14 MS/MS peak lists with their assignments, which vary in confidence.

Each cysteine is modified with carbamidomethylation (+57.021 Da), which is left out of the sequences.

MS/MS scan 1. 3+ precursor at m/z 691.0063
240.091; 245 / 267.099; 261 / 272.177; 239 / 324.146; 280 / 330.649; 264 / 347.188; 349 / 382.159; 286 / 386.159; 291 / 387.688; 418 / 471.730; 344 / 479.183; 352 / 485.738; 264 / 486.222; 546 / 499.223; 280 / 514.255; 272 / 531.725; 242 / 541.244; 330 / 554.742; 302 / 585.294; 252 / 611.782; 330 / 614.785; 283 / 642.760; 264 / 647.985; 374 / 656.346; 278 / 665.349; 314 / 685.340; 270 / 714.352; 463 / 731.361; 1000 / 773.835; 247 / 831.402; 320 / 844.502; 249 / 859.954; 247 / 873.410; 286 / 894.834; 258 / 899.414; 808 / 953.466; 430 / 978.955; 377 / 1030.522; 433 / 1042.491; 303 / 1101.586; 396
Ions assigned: {"y3": 347.188, "y5-H2O": 585.294, "y6": 731.361, "b9": 899.414, "y8": 1030.522}
Proposed peptides:
  APHNAHAEAAAWLQQQEAK 90%

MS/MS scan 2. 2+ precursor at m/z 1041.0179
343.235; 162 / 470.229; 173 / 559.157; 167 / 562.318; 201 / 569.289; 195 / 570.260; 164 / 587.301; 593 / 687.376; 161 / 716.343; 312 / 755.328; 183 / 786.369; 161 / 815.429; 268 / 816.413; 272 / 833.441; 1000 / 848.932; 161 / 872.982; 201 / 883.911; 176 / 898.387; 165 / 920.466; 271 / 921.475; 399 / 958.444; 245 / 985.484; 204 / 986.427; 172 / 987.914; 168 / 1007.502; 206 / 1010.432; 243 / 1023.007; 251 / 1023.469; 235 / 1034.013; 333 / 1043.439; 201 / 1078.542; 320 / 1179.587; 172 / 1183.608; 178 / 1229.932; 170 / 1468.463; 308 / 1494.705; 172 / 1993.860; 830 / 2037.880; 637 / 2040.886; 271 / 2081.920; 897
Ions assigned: {"y5": 562.318, "b6-H2O": 569.289, "b6": 587.301, "b8": 815.429, "y8-NH3": 816.413, "y8": 833.441, "y9": 920.466, "b10-H2O": 985.484, "y10": 1007.502, "y11": 1078.542, "y12": 1179.587, "y15": 1494.705}
Proposed peptides:
  VSIASEVESTASSPSSSSLQK 90%

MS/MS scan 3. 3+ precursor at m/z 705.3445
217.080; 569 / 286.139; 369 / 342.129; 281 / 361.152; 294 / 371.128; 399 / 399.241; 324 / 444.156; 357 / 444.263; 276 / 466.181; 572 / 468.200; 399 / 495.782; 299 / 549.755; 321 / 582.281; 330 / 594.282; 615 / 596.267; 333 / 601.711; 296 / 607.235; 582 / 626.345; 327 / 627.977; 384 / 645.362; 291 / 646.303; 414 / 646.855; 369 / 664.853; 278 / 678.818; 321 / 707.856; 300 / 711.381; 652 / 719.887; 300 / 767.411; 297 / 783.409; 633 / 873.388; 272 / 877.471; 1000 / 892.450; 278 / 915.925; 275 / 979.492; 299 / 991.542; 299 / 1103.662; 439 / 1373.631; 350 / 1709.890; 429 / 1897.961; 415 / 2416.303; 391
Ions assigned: {"b2": 217.080, "y8 2+": 495.782, "y4": 594.282, "y11 2+": 645.362, "y13 2+": 783.409, "y7": 877.471, "y9": 1103.662, "y15": 1709.890, "y17": 1897.961}
Proposed peptides:
  SETSGSFEDALLAIVKCMR 90%

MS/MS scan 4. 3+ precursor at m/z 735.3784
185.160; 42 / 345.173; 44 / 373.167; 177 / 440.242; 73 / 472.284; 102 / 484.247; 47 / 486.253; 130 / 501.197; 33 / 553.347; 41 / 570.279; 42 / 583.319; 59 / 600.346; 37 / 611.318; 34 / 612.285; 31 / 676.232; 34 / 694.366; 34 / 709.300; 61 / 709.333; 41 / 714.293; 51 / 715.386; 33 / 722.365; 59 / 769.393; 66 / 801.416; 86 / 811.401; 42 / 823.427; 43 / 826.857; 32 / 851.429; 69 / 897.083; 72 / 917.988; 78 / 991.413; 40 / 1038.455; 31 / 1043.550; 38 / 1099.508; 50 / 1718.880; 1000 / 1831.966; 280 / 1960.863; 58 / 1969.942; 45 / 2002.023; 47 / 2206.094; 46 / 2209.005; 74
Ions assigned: {"b4": 373.167, "y4": 472.284, "b5": 486.253, "b6": 583.319, "y5": 600.346, "y7": 801.416, "y15-NH3 2+": 851.429, "y9": 1043.550, "y15": 1718.880, "y16": 1831.966}
Proposed peptides:
  DSGLLPQIHEAEISNQPLSR 90%

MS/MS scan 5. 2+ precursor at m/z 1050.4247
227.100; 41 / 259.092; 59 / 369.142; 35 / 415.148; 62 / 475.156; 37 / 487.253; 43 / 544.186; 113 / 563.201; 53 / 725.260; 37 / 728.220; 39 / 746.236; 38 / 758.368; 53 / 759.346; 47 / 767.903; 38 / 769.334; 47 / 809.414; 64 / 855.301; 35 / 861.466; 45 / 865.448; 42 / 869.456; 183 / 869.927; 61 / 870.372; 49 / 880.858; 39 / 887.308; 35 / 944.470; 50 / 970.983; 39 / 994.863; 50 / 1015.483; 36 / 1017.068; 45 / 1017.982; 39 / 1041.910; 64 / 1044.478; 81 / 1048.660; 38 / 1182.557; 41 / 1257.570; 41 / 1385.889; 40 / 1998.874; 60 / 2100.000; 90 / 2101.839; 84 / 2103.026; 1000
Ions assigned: {"b4-H2O": 415.148, "b5-H2O": 544.186, "y6": 759.346, "y7-H2O": 870.372, "p-NH3 2+": 1041.910, "y9": 1044.478}
Proposed peptides:
  ESSEEEYDSGVEEDGWPR 60%
  another sequence or form 40%

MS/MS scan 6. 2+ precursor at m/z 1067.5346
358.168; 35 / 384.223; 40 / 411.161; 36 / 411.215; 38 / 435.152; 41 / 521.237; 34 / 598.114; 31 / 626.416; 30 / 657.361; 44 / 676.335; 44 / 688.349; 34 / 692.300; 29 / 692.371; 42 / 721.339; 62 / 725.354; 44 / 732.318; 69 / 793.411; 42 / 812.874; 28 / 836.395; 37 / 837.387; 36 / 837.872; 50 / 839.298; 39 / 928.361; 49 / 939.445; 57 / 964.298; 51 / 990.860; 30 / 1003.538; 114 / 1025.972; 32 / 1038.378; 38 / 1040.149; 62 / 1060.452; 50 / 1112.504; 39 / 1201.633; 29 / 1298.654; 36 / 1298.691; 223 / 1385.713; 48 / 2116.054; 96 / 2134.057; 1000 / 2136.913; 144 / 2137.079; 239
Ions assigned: {"b4": 384.223, "b7-NH3": 732.318, "y9": 1003.538, "y11": 1201.633, "y12": 1298.691, "y13": 1385.713, "p": 2134.057}
Proposed peptides:
  GNVLSDYSPPTPPPETGLHR 90%

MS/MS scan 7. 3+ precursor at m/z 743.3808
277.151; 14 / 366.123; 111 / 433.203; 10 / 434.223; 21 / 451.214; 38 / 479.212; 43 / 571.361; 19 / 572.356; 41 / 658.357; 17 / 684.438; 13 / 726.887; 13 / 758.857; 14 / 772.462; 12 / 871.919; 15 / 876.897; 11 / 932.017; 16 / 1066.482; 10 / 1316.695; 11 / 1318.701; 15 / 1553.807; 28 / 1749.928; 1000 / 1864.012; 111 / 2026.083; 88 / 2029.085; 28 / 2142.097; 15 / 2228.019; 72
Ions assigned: {"b3": 366.123, "b4": 479.212, "y5": 571.361, "y12 2+": 658.357, "y6": 684.438, "y13 2+": 726.887, "y17 2+": 932.017, "y14": 1553.807, "y16": 1749.928, "y18": 2026.083}
Proposed peptides:
  SDYLPVTHPQGSDFLPVLSR 90%

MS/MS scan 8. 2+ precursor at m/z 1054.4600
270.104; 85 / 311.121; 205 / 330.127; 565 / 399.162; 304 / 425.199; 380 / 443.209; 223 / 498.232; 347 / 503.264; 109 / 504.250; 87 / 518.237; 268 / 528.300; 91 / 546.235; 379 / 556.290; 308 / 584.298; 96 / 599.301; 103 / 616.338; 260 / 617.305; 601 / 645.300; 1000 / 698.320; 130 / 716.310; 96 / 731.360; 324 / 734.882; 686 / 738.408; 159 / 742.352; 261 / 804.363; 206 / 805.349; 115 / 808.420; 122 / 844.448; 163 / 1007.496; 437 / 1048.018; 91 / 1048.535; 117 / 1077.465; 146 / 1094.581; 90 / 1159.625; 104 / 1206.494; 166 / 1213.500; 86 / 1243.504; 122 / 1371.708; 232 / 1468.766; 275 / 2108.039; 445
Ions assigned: {"y2": 311.121, "b3": 330.127, "b4-H2O": 425.199, "b4": 443.209, "a5": 528.300, "b5": 556.290, "b6-H2O": 698.320, "b6": 716.310, "y6": 804.363, "y9": 1077.465, "y10": 1206.494}
Proposed peptides:
  EAELLCWEDSAGHWLYE 90%

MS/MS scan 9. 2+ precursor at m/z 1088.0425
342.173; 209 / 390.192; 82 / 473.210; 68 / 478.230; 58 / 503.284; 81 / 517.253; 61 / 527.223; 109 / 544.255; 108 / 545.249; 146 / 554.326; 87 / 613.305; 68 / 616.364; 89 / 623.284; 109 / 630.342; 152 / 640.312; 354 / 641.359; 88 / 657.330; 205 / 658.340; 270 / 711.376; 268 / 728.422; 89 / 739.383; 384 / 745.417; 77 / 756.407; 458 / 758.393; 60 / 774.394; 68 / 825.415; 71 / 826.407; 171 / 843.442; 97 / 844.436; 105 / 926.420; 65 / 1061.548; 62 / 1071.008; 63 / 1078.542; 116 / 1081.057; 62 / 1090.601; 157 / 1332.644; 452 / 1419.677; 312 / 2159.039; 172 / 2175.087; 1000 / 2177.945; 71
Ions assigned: {"y3": 390.192, "y4": 503.284, "b5-NH3": 527.223, "b5": 544.255, "y5": 616.364, "b6-NH3": 640.312, "b6": 657.330, "b7-NH3": 739.383, "y6": 745.417, "b7": 756.407, "b8-H2O": 825.415, "b8-NH3": 826.407, "b8": 843.442, "y9": 1061.548, "y12": 1332.644, "y13": 1419.677, "p": 2175.087}
Proposed peptides:
  AMLNNLVSPSSGQMELLENK 90%

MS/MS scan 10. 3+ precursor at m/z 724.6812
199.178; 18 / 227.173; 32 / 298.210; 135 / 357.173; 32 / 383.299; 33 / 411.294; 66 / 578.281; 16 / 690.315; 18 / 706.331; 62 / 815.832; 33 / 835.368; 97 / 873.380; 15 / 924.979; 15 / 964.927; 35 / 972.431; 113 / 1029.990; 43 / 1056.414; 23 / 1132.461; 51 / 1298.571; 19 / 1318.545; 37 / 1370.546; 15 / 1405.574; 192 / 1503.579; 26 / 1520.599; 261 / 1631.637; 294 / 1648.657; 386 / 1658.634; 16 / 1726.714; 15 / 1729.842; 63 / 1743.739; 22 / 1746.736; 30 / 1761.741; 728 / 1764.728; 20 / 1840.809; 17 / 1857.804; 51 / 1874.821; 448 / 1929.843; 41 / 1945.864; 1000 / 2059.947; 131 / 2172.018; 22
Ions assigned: {"a2": 199.178, "b2": 227.173, "b3": 298.210, "a4": 383.299, "b4": 411.294, "y5": 706.331, "y12-H2O 2+": 815.832, "y6": 835.368, "y15-NH3 2+": 964.927, "y7": 972.431, "y16 2+": 1029.990, "y8": 1132.461, "y9": 1318.545, "y10": 1405.574, "y11-NH3": 1503.579, "y11": 1520.599, "y12-NH3": 1631.637, "y12": 1648.657, "y13-H2O": 1743.739, "y13": 1761.741, "y14-NH3": 1857.804, "y14": 1874.821, "y15": 1945.864, "p": 2172.018}
Proposed peptides:
  LLALLQDSWCHEENCKR 99%

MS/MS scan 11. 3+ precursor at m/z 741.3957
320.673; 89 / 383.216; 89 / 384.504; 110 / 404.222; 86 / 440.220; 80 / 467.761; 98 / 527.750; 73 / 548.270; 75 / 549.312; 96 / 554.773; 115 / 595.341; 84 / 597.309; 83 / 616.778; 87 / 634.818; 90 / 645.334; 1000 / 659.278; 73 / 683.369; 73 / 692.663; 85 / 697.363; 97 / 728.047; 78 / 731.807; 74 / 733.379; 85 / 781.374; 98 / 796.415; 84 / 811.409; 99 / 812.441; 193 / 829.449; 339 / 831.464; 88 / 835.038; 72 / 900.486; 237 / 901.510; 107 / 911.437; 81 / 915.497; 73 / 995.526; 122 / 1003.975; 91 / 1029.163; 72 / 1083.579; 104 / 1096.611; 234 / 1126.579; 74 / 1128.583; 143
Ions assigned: {"b8-H2O 2+": 404.222, "y4": 548.270, "b11-H2O 2+": 554.773, "y5": 645.334, "b14 2+": 697.363, "y7-NH3": 812.441, "y7": 829.449, "y8": 900.486, "y19-NH3 2+": 995.526, "y10": 1096.611, "b11": 1126.579}
Proposed peptides:
  SKPSPQLSAETPVAALPEFPR 60%
  another sequence or form 40%

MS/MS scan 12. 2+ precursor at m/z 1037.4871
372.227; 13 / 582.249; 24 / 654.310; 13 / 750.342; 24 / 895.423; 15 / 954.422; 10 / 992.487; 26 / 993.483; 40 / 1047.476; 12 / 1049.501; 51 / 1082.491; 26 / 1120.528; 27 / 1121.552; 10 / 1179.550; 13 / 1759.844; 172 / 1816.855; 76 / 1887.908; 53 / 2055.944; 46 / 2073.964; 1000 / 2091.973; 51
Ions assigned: {"y8": 895.423, "b13": 1179.550, "y17": 1759.844, "y18": 1816.855, "y19": 1887.908, "p": 2073.964}
Proposed peptides:
  GEAGDPGRPGDLGPVGYQGM(ox)K 60%
  another sequence or form 40%

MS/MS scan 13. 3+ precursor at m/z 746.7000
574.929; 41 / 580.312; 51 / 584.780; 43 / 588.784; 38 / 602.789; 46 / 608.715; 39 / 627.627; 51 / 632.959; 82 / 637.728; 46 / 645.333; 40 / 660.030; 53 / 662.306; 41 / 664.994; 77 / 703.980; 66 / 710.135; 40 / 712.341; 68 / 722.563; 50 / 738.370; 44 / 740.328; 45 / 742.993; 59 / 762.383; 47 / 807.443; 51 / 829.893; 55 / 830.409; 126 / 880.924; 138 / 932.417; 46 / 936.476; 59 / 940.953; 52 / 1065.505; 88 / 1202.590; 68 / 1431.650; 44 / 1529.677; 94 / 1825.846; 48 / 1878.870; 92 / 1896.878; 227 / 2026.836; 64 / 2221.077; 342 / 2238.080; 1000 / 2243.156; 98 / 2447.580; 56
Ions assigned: {"b5": 580.312, "b8": 807.443, "y14 2+": 829.893, "y7": 936.476, "y8": 1065.505, "y9": 1202.590, "b13": 1431.650, "b14-NH3": 1529.677, "y16-H2O": 1878.870, "y16": 1896.878, "p": 2238.080}
Proposed peptides:
  DLIHTGVANDHEEDFELRK 90%

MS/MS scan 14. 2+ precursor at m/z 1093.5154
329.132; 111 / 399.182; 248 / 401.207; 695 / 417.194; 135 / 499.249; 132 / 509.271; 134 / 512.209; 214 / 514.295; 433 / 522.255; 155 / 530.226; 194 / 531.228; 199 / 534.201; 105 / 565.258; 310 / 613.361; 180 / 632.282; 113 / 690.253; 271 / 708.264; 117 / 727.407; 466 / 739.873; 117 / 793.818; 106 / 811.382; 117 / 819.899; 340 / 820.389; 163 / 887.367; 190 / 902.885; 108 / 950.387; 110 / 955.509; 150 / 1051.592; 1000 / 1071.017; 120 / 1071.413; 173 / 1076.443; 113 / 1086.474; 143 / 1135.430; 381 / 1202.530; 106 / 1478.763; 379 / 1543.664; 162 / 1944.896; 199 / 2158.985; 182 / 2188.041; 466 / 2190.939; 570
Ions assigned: {"b4-H2O": 399.182, "y3": 401.207, "b4": 417.194, "y4": 514.295, "b5-H2O": 530.226, "y5": 613.361, "b6-H2O": 690.253, "b6": 708.264, "y6": 727.407, "y13 2+": 739.873, "y14-NH3 2+": 811.382, "y14 2+": 819.899, "y9": 1051.592, "b10": 1135.430, "y13": 1478.763}
Proposed peptides:
  ELSSMCPNDTPQVNVLPER 90%

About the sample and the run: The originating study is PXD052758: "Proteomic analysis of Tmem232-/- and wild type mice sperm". Biological source: Mus musculus. The proteins were cleaved with trypsin. The instrument was timsTOF Pro. Multiply charged fragments may be listed at their singly charged m/z, since the data were charge-deconvoluted.